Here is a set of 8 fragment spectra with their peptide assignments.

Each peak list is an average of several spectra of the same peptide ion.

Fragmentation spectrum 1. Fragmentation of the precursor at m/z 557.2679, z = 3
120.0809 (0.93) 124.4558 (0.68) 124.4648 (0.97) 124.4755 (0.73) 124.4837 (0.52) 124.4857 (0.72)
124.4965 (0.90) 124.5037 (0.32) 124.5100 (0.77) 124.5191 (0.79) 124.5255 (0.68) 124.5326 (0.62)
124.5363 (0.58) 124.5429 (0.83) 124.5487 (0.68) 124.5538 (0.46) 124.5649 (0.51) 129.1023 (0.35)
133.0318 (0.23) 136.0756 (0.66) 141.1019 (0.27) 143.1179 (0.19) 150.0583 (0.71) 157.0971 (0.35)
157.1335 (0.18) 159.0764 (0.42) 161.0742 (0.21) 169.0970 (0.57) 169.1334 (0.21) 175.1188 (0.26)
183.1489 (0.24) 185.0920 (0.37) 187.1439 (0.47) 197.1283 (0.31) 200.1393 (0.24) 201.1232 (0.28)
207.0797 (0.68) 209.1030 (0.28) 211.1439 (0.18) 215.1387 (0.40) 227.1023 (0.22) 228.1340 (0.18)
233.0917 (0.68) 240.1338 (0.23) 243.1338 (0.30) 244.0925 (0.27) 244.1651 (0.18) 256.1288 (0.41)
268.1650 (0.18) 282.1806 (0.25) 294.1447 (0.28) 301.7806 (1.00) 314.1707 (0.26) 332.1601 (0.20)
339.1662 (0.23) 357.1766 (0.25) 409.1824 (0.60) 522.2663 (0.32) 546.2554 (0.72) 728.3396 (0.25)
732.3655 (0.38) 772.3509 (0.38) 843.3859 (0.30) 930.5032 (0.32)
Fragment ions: immonium Y = 136.0756, y1 = 150.0583, a2 = 169.1334, b2 = 197.1283, y2 = 207.0797, b3 = 268.1650, b5 = 546.2554, y7 = 728.3396, b14(2+) = 732.3655, b7 = 772.3509, b8 = 843.3859
Top candidate: VPAYDPEAVAEHAIGM, probability 0.99
Monoisotopic mass: 1668.7818 Da
Protein's organism: Escherichia coli

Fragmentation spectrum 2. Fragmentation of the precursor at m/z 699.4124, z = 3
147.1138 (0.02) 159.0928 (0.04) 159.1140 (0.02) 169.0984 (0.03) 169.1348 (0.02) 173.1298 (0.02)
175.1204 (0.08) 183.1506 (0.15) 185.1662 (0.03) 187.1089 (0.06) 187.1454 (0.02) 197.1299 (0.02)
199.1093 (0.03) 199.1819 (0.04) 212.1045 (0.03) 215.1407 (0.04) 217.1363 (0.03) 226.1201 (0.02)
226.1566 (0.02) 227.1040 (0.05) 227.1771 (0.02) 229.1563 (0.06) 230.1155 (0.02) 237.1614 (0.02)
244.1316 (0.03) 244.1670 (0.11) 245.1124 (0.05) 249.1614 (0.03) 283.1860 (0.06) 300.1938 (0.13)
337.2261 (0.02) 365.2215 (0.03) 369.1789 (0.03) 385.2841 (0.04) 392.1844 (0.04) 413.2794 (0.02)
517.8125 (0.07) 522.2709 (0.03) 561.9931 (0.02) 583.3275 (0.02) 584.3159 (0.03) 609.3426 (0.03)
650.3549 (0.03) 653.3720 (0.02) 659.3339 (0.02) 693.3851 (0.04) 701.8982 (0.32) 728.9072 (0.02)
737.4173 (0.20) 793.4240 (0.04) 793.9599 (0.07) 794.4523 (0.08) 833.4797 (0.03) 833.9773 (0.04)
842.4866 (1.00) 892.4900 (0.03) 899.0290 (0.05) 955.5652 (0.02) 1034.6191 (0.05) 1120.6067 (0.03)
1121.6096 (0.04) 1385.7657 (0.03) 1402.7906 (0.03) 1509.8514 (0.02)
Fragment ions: a2 = 159.1140, b2-H2O = 169.0984, y1 = 175.1204, b2 = 187.1089, LL-CO internal = 199.1819, APG internal = 226.1201, LL internal = 227.1771, ATA internal = 244.1316, b3 = 300.1938, PGVD internal = 369.1789, a4 = 385.2841, b4 = 413.2794, y9(2+) = 517.8125, y12(2+) = 653.3720, y13-NH3(2+) = 693.3851, y13(2+) = 701.8982, y14-NH3(2+) = 728.9072, y14(2+) = 737.4173, y15(2+) = 793.9599, y15(2+) isotope = 794.4523, y16-H2O(2+) = 833.4797, y16-NH3(2+) = 833.9773, y16(2+) = 842.4866, y17(2+) = 899.0290, y18(2+) = 955.5652, y9 = 1034.6191, y13-NH3 = 1385.7657, y13 = 1402.7906
Top candidate: VSLLPIAPGVDFATALSLRR, probability 0.90
Monoisotopic mass: 2095.2154 Da
Protein's organism: Escherichia coli

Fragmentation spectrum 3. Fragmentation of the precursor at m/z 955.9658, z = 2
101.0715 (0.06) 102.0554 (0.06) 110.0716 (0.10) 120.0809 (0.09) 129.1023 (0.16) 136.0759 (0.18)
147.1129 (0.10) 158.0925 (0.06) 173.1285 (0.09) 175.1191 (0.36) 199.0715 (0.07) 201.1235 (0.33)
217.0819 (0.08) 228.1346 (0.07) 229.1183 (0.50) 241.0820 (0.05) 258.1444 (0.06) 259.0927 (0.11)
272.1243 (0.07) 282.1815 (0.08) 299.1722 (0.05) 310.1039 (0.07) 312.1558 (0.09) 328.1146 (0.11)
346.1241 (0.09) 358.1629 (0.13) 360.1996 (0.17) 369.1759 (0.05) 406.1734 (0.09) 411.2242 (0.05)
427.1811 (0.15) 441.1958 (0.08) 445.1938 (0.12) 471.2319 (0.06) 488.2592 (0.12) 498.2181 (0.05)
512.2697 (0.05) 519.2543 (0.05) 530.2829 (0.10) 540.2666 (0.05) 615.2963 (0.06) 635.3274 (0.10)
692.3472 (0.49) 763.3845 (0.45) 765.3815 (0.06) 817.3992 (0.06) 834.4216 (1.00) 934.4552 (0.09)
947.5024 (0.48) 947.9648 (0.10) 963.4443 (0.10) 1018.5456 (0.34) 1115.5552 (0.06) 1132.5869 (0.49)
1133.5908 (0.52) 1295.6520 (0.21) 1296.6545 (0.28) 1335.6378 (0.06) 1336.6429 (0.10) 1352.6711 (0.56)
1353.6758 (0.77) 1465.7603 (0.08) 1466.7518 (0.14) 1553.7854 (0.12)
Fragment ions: immonium Q = 101.0715, immonium E = 102.0554, immonium F = 120.0809, immonium Y = 136.0759, y1-NH3 = 158.0925, y1 = 175.1191, ES-H2O internal = 199.0715, a2 = 201.1235, ES internal = 217.0819, b2 = 229.1183, EE-H2O internal = 241.0820, SLG internal = 258.1444, EE internal = 259.0927, EES-H2O internal = 328.1146, EES internal = 346.1241, b3 = 358.1629, y3 = 360.1996, b4-H2O = 427.1811, b4 = 445.1938, y4-NH3 = 471.2319, y4 = 488.2592, b5-H2O = 540.2666, b6 = 615.2963, y5 = 635.3274, y6 = 692.3472, y7 = 763.3845, y8-NH3 = 817.3992, y8 = 834.4216, y9 = 947.5024, y10 = 1018.5456, y12 = 1296.6545, y13-NH3 = 1336.6429, y13 = 1353.6758, y14 = 1466.7518, y15 = 1553.7854
Top candidate: VEESLGYN[Deamidated]AIAAGFQGQR, probability 0.99
Monoisotopic mass: 1909.9170 Da
Protein's organism: Escherichia coli

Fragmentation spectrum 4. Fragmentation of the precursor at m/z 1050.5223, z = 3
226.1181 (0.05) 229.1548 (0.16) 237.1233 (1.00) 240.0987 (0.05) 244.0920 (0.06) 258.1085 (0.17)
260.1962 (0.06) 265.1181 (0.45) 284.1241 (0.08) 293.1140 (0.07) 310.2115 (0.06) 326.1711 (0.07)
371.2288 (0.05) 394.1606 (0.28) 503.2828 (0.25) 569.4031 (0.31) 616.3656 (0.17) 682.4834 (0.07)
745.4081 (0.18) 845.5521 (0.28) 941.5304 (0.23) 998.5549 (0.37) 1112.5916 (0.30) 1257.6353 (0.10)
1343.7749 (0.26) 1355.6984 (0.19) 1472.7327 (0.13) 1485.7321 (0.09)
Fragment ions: a2 = 237.1233, DQ internal = 244.0920, y2 = 260.1962, b2 = 265.1181, YE internal = 293.1140, PVE internal = 326.1711, y3-NH3 = 371.2288, b3 = 394.1606, y4 = 503.2828, y5 = 616.3656, y6 = 745.4081, y8 = 941.5304, y9 = 998.5549, y10 = 1112.5916, y12 = 1355.6984
Top candidate: TYEATADLETEKVTIEGWNGPVEIDQIK, probability 0.90
Monoisotopic mass: 3148.5452 Da
Protein's organism: Escherichia coli

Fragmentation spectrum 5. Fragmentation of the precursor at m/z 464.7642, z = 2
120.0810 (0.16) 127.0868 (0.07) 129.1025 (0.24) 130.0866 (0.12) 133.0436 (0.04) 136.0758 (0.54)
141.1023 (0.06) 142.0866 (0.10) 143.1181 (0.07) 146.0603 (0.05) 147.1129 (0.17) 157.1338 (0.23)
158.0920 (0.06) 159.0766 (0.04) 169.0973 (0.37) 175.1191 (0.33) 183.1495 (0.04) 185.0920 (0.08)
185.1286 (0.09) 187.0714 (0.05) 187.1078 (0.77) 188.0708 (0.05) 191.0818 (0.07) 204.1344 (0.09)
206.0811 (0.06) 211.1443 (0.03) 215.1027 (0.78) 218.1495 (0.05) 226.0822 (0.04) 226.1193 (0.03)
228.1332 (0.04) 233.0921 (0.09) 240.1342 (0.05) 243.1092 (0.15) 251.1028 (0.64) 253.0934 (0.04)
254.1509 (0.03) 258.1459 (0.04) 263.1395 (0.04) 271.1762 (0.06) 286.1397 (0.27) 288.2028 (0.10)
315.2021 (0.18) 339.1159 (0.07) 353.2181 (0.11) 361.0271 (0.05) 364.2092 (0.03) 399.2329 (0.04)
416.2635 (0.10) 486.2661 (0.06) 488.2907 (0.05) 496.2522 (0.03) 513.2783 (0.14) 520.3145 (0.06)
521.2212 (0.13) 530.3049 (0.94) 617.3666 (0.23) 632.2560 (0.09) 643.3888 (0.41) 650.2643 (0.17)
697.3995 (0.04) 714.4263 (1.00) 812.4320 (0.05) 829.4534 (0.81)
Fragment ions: AI-CO internal = 157.1338, y1-NH3 = 158.0920, DA-CO internal = 159.0766, y1 = 175.1191, AI internal = 185.1286, DA internal = 187.0714, a2 = 187.1078, b2 = 215.1027, IN internal = 228.1332, NQ internal = 243.1092, a3 = 258.1459, y2-NH3 = 271.1762, b3 = 286.1397, y2 = 288.2028, y3 = 416.2635, y4 = 530.3049, y5 = 643.3888, y6-NH3 = 697.3995, y6 = 714.4263, y7-NH3 = 812.4320, y7 = 829.4534
Top candidate: VDAINQLR, probability 0.99
Monoisotopic mass: 927.5138 Da
Protein's organism: Escherichia coli

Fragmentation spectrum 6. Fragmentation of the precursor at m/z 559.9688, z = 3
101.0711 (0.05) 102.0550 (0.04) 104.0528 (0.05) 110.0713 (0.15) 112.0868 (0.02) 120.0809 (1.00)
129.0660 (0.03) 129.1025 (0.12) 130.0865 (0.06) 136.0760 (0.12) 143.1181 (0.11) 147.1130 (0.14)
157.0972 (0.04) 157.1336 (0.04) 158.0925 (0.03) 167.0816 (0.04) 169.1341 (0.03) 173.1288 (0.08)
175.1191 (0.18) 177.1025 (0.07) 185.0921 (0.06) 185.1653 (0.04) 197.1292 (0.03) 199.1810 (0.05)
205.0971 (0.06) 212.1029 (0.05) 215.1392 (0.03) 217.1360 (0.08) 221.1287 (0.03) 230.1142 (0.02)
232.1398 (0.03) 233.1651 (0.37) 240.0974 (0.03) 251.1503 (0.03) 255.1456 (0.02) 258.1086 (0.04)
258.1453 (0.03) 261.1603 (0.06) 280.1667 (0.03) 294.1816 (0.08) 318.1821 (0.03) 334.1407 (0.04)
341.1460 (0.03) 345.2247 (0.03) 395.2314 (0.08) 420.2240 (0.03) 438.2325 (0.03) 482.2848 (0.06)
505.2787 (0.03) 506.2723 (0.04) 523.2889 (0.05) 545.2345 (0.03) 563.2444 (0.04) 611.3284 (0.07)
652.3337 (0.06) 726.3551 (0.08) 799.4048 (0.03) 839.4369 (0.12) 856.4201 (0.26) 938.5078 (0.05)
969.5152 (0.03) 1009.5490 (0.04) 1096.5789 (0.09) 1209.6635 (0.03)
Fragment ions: immonium E = 102.0550, immonium H = 110.0713, immonium R-NH3 = 112.0868, a2 = 143.1181, y1-NH3 = 158.0925, y1 = 175.1191, y2 = 232.1398, SAV internal = 258.1453, y3 = 345.2247, y7(2+) = 420.2240, y4 = 482.2848, y9(2+) = 505.2787, y5 = 611.3284, b7-NH3 = 652.3337, y6 = 726.3551, y8 = 938.5078, y9 = 1009.5490, y10 = 1096.5789, y11 = 1209.6635
Top candidate: VANPSLSAVLDEHLGR, probability 0.99
Monoisotopic mass: 1676.8846 Da
Protein's organism: Escherichia coli

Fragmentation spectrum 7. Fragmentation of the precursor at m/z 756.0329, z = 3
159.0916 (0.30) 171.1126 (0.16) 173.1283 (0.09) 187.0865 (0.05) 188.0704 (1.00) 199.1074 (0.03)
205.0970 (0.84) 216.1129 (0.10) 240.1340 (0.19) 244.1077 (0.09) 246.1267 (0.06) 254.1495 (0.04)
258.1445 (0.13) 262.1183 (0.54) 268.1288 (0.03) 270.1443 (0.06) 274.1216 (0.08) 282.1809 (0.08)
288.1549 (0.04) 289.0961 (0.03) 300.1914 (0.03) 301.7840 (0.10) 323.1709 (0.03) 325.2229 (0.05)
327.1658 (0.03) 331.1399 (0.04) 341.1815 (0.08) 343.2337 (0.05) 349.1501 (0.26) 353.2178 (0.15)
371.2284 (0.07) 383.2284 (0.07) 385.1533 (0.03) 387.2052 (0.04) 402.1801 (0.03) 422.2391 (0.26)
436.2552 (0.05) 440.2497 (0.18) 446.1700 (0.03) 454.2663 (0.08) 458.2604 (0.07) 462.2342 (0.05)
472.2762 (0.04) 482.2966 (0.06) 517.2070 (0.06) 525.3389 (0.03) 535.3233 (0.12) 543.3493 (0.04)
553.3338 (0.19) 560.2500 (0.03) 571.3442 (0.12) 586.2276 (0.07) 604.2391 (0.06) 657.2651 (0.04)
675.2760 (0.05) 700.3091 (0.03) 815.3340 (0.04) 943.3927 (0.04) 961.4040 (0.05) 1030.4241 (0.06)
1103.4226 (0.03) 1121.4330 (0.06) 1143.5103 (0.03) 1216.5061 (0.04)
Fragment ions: immonium W = 159.0916, b2 = 171.1126, y1-H2O = 187.0865, PT internal = 199.1074, y1 = 205.0970, b3-H2O = 240.1340, y2-H2O = 244.1077, C[Carbamidomethyl]L-CO internal = 246.1267, b3 = 258.1445, y2 = 262.1183, SIS-H2O internal = 270.1443, C[Carbamidomethyl]L internal = 274.1216, SIS internal = 288.1549, QC[Carbamidomethyl] internal = 289.0961, y3-H2O = 331.1399, a4 = 343.2337, y3 = 349.1501, b4-H2O = 353.2178, b4 = 371.2284, C[Carbamidomethyl]LI internal = 387.2052, QC[Carbamidomethyl]L internal = 402.1801, b5-H2O = 440.2497, PTSC[Carbamidomethyl] internal = 446.1700, b5 = 458.2604, y4 = 462.2342, PTSC[Carbamidomethyl]A internal = 517.2070, a6 = 543.3493, b6-H2O = 553.3338, b6 = 571.3442, PTSC[Carbamidomethyl]AS internal = 604.2391
Top candidate: VASISLPTSC[Carbamidomethyl]ASAGTQC[Carbamidomethyl]LISGW, probability 0.90
Monoisotopic mass: 2265.0770 Da

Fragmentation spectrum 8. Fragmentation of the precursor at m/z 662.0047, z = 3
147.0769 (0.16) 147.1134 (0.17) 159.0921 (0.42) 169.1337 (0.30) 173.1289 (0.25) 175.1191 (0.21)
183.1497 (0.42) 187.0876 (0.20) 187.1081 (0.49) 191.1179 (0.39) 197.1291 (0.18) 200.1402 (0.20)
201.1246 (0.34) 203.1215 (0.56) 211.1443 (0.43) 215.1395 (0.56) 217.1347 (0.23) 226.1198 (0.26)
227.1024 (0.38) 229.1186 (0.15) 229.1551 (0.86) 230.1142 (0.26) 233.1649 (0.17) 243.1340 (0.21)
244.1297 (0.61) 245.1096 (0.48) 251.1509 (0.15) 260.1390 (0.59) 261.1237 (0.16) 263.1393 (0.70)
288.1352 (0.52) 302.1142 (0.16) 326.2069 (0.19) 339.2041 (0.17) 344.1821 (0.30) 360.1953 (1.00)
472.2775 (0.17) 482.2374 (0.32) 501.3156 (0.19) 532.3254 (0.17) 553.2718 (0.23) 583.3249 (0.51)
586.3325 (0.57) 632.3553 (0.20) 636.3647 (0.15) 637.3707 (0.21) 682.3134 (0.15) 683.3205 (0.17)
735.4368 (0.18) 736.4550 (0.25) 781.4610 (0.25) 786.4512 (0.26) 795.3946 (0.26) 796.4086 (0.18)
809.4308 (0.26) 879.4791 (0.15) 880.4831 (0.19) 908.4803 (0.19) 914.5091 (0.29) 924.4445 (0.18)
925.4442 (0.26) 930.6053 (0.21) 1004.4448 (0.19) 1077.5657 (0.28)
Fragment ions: y1 = 147.1134, immonium W = 159.0921, a2 = 260.1390, b2 = 288.1352, y5 = 586.3325, y7 = 786.4512, y8 = 914.5091, y9 = 1077.5657
Top candidate: TWLMDLFYQSLPGERK, probability 0.90
Monoisotopic mass: 1982.9924 Da
Protein's organism: Escherichia coli

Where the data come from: Sample organism: Escherichia coli. Tandem mass spectra were obtained by HCD.